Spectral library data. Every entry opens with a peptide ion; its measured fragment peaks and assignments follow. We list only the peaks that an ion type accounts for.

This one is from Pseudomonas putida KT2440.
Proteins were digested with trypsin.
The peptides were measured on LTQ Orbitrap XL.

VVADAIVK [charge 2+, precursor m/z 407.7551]
72.08 999 imm V
86.10 29 imm L/I
147.11 28 y1
171.15 727 a2
199.14 133 b2
246.18 117 y2
258.11 76 internal ADA
357.18 51 internal VADA
359.26 18 y3
371.19 104 internal ADAI
430.30 84 y4
545.33 37 y5
616.37 398 y6
715.43 73 y7
Assignment confidence: 0.99

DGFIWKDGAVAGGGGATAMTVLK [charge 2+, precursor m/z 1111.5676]
260.20 226 y2
315.18 301 internal WK
320.12 999 b3
433.21 467 b4
460.31 75 y4
619.28 236 b5
802.43 180 y18++
862.41 134 b7
895.46 331 y19++
990.47 143 b9
1062.56 604 y12
1102.56 134 p-H2O++
1133.59 746 y13
1232.66 299 y14
1360.72 416 y16
1475.74 748 y17
1603.86 299 y18
1789.92 65 y19
Assignment confidence: 0.99